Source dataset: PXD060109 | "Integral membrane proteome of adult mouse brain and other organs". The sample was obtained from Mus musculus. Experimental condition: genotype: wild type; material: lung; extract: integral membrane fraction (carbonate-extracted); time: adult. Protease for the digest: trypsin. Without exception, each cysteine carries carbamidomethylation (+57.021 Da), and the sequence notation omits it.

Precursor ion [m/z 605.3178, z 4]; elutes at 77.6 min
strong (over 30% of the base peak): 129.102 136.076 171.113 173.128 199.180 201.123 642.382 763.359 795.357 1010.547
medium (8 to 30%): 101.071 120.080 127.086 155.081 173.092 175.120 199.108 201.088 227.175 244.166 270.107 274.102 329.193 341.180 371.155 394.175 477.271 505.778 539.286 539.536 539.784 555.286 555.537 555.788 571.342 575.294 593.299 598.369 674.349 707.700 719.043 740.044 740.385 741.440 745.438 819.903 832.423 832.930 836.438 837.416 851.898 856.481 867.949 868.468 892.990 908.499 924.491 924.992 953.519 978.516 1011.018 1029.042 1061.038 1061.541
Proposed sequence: TVPTGDLALRPGTVSGYEM[Oxidation]KGPR, 90%
Mods: oxidation on M19 | Calculated monoisotopic mass: 2417.2373 Da | Matched intensity: 34% | Cleavages seen: 8 of 22 | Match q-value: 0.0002 | From protein: Periaxin (Prx, O55103) | Residues: 99-121 | Species: Mus musculus | Neutral mass: 2417.242 Da | Order not shown by the fragments: T1-V2, T4-D6, R10-K20, G21-P22
Assigned peaks:
m/z 175.120: y1+
m/z 329.193: y3+
m/z 832.423: y15++
m/z 555.286: y15+++
m/z 867.949: y16++
m/z 924.491: y17++
m/z 1061.038: y20++
m/z 707.700: y20+++
m/z 740.044: y21+++
m/z 201.123: b2+
m/z 868.468: b9+
m/z 1029.042: y20-CH4SO++
m/z 173.128: a2+
m/z 274.102: internal TGD
m/z 371.155: internal PTGD
m/z 136.076: imm(Y)
m/z 740.385: y21+++ 13C
m/z 832.930: y15++ 13C
m/z 924.992: y17++ 13C
m/z 1061.541: y20++ 13C